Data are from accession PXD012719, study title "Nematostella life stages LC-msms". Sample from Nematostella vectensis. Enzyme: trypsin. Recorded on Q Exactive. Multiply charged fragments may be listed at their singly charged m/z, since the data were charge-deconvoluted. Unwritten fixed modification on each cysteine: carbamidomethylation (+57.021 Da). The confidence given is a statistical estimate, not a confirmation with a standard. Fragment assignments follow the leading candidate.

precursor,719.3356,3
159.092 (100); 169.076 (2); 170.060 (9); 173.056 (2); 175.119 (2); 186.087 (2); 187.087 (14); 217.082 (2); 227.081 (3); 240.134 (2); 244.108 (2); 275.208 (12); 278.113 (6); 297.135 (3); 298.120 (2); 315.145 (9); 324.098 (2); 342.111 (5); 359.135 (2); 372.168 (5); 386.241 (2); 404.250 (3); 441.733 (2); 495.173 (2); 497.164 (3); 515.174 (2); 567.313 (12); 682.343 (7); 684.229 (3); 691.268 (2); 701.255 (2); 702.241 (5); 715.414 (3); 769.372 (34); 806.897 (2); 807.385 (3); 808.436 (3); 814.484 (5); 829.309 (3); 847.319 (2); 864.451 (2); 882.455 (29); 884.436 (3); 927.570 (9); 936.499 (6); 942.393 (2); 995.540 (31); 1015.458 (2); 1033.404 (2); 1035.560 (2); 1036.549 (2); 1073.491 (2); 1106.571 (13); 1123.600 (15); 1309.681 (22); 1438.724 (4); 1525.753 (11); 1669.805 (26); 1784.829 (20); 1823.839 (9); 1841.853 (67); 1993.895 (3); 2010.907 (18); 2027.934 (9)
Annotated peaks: 159.092 = Imm-W; 173.056 = int(GD); 217.082 = int(SE); 244.108 = int(WG); 275.208 = y2; 297.135 = b3-18; 315.145 = b3; 359.135 = int(WGD); 372.168 = b4; 386.241 = y3-18; 404.250 = y3; 441.733 = y7^2; 495.173 = int(SDYE); 567.313 = y4; 682.343 = y5; 769.372 = y6; 806.897 = y13^2; 829.309 = b9-18; 847.319 = b9; 864.451 = y7-18; 882.455 = y7; 995.540 = y8; 1033.404 = b10; 1106.571 = y9-17; 1123.600 = y9; 1309.681 = y10; 1438.724 = y11; 1525.753 = y12; 1669.805 = y14; 1784.829 = y15; 1823.839 = y16-18; 1841.853 = y16; 2010.907 = y17-17; 2027.934 = y17
Peptide call: GAWGDGSSEWQLLSDYEKK 99%
Modifications: none; Formula: C96H138N24O33; Calculated mass: 2154.9858 Da; Mass error: -0.4 ppm; Bond coverage: 16 of 18; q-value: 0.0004; Protein match: Uncharacterized protein (NEMVEDRAFT_v1g243450, A7S7W7); Location: 272-290; Precursor neutral mass: 2154.985 Da